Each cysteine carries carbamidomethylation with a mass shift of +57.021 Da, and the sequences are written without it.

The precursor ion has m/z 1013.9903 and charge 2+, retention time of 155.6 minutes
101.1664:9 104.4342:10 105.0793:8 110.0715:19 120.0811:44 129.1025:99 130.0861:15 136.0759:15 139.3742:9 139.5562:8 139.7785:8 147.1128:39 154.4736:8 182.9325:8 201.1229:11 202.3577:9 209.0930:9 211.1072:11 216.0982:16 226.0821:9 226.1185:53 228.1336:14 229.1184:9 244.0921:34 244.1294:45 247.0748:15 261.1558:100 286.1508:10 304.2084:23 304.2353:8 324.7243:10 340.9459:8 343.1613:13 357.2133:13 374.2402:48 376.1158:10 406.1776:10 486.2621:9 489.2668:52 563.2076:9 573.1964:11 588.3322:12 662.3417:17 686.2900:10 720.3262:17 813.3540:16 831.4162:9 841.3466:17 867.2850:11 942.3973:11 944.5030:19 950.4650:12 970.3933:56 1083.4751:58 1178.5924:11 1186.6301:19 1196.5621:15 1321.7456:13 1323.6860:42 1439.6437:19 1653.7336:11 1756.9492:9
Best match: MDENTLHEILNEVDLNK (confident)
Calculated monoisotopic mass: 2025.9677 Da | Mass error: -0.8 ppm | Backbone bonds with an ion: 12 of 16 | From protein: Glycerol-3-phosphate dehydrogenase, mitochondrial (GPD2, P43304) | Location: 659-675 | Neutral mass: 2025.966 Da | Cleavage: one end was not made by the enzyme | Stretches of unproven order: M1-D2, N4-L6, N11-E12
Fragment assignments: [(147.1128, "y(1)+"), (261.1558, "y(2)+"), (374.2402, "y(3)+"), (489.2668, "y(4)+"), (588.3322, "y(5)+"), (831.4162, "y(7)+"), (944.5030, "y(8)+"), (1186.6301, "y(10)+"), (1323.6860, "y(11)+"), (662.3417, "y(11)++"), (247.0748, "b(2)+"), (376.1158, "b(3)+"), (841.3466, "b(7)+"), (970.3933, "b(8)+"), (1083.4751, "b(9)+"), (1196.5621, "b(10)+"), (1439.6437, "b(12)+"), (720.3262, "b(12)++"), (1653.7336, "b(14)+"), (129.1025, "y(1)-H2O+"), (130.0861, "y(1)-NH3+"), (244.1294, "y(2)-NH3+"), (357.2133, "y(3)-NH3+"), (573.1964, "b(5)-H2O+"), (686.2900, "b(6)-H2O+"), (813.3540, "a(7)+"), (942.3973, "a(8)+"), (201.1229, "internal-EV-CO"), (211.1072, "internal-EV-H2O"), (216.0982, "internal-NT"), (226.0821, "internal-EN-H2O"), (228.1336, "internal-LN"), (229.1184, "internal-EV"), (244.0921, "internal-EN"), (343.1613, "internal-NEV"), (110.0715, "imm(H)")]

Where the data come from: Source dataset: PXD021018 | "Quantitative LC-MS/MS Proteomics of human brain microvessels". The sample is from Homo sapiens. Label-free quantitative proteomics of microvessels isolated from human brain samples to measure drug-metabolizing enzymes, transporters and other proteins for use in physiologically based pharmacokinetic models. The samples are individual donor brains. Conditions of this sample: material: brain microvessels; extract: tryptic peptides (FASP). Proteins were cut into peptides with trypsin. Fragmentation: HCD; instrument: Q Exactive HF.